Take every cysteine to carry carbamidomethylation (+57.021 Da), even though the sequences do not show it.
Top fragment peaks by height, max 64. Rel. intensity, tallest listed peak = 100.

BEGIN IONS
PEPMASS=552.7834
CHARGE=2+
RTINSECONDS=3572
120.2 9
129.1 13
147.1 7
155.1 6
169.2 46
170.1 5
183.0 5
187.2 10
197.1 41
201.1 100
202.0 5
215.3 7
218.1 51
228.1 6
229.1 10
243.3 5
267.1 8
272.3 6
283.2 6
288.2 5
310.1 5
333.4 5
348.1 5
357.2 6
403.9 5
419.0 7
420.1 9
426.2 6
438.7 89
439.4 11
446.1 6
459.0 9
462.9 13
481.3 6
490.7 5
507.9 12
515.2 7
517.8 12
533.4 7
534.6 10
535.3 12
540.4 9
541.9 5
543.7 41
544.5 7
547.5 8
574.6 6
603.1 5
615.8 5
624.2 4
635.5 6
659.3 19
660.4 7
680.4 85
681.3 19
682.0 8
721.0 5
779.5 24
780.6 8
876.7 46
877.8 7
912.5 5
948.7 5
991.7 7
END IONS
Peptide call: DIPVFEADAK - 0.99
Modifications: none | Molecular formula: C50H77N11O17 | Theoretical neutral mass: 1103.5499 Da | Precursor mass error: +2.1 ppm | Matched intensity: 56% | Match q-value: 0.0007 | Organism: Methylorubrum extorquens | Stretches of unproven order: D1-I2, E6-A7
Assigned peaks: immonium F (120.2); y1-18 (129.1); y1 (147.1); a2 (201.1); y2 (218.1); b2 (229.1); y3 (333.4); y8^2+ (438.7); y5 (533.4); precursor-18^2+ (543.7); y6 (680.4); y6 isotope (681.3); y7 (779.5); y7 isotope (780.6); y8 (876.7); y8 isotope (877.8)

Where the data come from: The specimen is from Methylorubrum extorquens PA1. Proteins were cut into peptides with trypsin. Peptides were fragmented with HCD and the spectra were recorded on Orbitrap Fusion. Expect fragment mass errors of up to 0.5 m/z.